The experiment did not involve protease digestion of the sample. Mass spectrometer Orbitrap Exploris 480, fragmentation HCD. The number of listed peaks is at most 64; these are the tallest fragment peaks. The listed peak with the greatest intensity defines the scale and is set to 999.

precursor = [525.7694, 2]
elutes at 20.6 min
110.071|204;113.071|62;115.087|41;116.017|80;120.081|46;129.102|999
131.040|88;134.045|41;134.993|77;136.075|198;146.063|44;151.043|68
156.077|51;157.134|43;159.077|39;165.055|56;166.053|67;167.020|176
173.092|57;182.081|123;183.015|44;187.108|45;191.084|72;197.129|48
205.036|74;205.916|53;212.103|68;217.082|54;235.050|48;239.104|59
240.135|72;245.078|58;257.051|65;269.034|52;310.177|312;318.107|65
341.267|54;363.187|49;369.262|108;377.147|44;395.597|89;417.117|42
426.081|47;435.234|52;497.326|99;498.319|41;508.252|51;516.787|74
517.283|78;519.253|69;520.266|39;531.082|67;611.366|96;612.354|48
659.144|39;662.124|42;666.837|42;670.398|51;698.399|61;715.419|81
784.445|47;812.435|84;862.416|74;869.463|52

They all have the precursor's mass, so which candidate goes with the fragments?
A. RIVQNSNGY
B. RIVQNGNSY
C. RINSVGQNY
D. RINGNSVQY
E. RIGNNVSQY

A, namely RIVQNSNGY.

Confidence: high
Ion assignments: 136.075 is Imm-Y; 182.081 is y1; 239.104 is y2; 341.267 is a3; 369.262 is b3; 435.234 is b8²⁺; 497.326 is b4; 611.366 is b5; 670.398 is a6; 698.399 is b6; 784.445 is a7; 812.435 is b7; 869.463 is b8